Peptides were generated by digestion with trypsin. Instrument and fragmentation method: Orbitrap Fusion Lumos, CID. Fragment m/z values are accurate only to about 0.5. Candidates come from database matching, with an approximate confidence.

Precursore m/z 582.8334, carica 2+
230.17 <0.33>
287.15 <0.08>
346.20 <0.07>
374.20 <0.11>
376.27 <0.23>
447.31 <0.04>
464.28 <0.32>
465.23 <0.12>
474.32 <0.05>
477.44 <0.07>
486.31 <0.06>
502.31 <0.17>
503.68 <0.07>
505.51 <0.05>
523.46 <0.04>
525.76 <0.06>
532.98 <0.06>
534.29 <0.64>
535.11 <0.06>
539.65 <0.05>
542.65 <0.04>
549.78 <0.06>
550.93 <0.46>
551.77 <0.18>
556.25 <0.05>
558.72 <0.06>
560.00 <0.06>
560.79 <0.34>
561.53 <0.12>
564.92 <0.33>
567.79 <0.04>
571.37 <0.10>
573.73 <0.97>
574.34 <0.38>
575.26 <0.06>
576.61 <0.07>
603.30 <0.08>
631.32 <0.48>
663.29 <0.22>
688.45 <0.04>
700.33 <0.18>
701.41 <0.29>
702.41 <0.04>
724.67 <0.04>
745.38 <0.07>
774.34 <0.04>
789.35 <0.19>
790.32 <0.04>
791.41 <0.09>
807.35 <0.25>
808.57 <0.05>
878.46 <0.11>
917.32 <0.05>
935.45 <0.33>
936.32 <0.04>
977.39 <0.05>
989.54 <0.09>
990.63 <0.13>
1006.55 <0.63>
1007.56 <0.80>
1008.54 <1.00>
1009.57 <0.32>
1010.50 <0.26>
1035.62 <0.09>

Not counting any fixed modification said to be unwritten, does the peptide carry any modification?
Yes, the following: a TMT 6/10/11-plex tag on the N-terminus and a TMT 6/10/11-plex tag on K7.

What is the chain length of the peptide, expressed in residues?
Residues: 7.

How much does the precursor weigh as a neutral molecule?
Neutral mass: 1163.652 Da; formula: (m/z − 1.00728) × 2.

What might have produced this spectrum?
[TMT6plex]-GSQEGTK[TMT6plex] 99%

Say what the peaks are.
287.15 b1, 346.20 a2, 374.20 b2, 376.27 y1, 474.32 a3, 477.44 y2, 502.31 b3, 534.29 y3, 535.11 y3 M+1, 573.73 p-H2O 2+, 603.30 a4, 631.32 b4, 663.29 y4, 688.45 b5, 774.34 y5-NH3, 789.35 b6, 790.32 b6 M+1, 791.41 y5, 878.46 y6

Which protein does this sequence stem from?
E3 ubiquitin-protein ligase TRIP12 (Trip12, F1LP64), residues 1695 to 1701.